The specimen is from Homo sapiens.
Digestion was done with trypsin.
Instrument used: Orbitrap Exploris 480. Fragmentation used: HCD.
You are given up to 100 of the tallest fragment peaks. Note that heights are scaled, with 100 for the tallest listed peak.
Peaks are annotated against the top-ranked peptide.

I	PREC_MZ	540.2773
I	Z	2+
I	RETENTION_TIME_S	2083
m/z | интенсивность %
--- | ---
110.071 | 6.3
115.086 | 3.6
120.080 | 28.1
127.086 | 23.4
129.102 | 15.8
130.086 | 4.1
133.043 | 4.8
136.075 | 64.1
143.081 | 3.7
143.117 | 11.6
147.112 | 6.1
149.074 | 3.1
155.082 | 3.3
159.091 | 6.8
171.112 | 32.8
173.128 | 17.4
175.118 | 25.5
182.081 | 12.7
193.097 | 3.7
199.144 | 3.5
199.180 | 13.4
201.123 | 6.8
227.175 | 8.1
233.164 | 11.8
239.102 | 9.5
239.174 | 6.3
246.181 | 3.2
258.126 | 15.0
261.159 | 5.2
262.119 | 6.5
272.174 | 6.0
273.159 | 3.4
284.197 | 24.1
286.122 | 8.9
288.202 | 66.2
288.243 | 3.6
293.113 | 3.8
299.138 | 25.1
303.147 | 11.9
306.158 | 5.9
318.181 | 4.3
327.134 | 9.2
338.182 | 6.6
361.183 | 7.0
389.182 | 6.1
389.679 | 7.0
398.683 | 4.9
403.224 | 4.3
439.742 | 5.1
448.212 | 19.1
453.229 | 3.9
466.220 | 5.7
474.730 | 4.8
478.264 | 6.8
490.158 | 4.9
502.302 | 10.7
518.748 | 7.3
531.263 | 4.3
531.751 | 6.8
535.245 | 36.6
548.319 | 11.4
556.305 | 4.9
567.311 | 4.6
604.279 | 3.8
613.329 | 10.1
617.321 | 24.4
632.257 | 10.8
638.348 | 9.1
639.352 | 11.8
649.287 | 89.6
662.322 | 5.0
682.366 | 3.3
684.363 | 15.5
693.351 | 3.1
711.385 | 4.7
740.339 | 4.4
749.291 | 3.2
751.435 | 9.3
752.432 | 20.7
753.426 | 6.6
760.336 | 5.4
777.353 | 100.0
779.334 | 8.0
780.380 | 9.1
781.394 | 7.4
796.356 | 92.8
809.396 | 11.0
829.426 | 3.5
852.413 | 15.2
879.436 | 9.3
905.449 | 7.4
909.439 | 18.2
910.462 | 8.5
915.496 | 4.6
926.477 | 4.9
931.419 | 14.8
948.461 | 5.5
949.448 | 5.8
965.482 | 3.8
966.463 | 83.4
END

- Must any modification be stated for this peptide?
  No, none.

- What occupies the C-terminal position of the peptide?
  Arginine (R)

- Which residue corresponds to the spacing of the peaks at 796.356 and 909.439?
  The observed gap, 113.083, agrees with the residue mass of leucine or isoleucine (L/I), 113.084.

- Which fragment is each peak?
  175.118  y1
361.183  y3
448.212  y4
535.245  y5
649.287  y6
796.356  y7
398.683  y7++
909.439  y8
966.463  y9
171.112  b2
284.197  b3
632.257  y6-NH3
779.334  y7-NH3
389.679  y7-H2O++
948.461  y9-H2O
474.730  y9-H2O++
143.117  a2
318.181  internal-GLF
120.080  immonium F

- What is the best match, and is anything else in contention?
  1. IGLFNSSADR, near certain

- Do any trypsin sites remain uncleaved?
  No, none.